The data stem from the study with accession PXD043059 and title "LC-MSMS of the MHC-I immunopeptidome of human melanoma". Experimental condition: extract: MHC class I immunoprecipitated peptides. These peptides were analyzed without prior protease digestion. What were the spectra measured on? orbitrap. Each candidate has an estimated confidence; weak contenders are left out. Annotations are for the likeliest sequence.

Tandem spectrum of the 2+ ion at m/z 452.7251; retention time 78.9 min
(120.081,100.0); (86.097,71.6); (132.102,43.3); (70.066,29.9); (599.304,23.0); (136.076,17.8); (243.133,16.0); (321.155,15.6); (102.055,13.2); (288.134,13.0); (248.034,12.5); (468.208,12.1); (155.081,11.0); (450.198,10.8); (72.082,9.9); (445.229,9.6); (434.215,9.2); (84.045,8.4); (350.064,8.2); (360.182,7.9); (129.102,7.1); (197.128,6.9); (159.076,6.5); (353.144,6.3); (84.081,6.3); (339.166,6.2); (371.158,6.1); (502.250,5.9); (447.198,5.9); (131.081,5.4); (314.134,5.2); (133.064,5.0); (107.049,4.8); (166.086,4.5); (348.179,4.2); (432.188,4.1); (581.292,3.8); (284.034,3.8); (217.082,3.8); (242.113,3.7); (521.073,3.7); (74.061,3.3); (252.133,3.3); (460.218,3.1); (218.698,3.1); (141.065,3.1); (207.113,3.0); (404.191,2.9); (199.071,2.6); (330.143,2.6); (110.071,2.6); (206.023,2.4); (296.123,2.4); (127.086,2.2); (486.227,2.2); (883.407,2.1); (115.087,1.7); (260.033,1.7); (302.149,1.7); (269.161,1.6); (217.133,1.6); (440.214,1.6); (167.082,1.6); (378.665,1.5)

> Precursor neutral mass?
903.436 Da; that is (m/z − 1.00728) times 2.

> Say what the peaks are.
132.102 y1
348.179 y3
445.229 y4
502.250 y5
599.304 y6
159.076 b2
460.218 b5
243.133 y2-18
581.292 y6-18
141.065 b2-18
288.134 b3-18
131.081 a2
127.086 internal PG-28
155.081 internal PG
199.071 internal SE-18
217.082 internal SE
242.113 internal GPS
252.133 internal PGP
296.123 internal PSE-18
302.149 internal FPG
314.134 internal PSE
339.166 internal PGPS
371.158 internal GPSE
468.208 internal PGPSE
70.066 imm. P
84.045 imm. E-18
86.097 imm. L/I
102.055 imm. E
120.081 imm. F

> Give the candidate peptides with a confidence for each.
1) ASFPGPSEL 99%